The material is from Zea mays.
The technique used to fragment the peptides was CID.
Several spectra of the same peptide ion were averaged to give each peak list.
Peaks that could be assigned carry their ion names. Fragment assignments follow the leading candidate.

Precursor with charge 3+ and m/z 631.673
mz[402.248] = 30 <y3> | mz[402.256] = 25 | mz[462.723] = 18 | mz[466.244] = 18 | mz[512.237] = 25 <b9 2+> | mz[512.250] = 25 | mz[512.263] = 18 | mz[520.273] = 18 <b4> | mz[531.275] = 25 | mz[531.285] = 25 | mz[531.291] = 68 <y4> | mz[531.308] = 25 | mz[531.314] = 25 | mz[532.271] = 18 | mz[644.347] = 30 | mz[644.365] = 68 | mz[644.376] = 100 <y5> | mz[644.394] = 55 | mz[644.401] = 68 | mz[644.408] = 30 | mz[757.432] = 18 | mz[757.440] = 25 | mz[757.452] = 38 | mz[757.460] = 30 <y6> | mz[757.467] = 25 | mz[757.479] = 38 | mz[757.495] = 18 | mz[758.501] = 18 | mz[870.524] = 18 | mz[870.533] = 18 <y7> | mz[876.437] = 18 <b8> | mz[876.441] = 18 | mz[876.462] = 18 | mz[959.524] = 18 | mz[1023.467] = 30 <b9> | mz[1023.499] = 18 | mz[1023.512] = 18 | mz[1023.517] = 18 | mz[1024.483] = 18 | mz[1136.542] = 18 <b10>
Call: VPWHIEGGM(+15.99)LLLELNR [strong]
Modified residues: oxidation on M9; Calculated mass: 1891.9978 Da; Explained intensity: 31%; Residues whose order the peaks leave open: V1-H4, I5-G8, L14-R16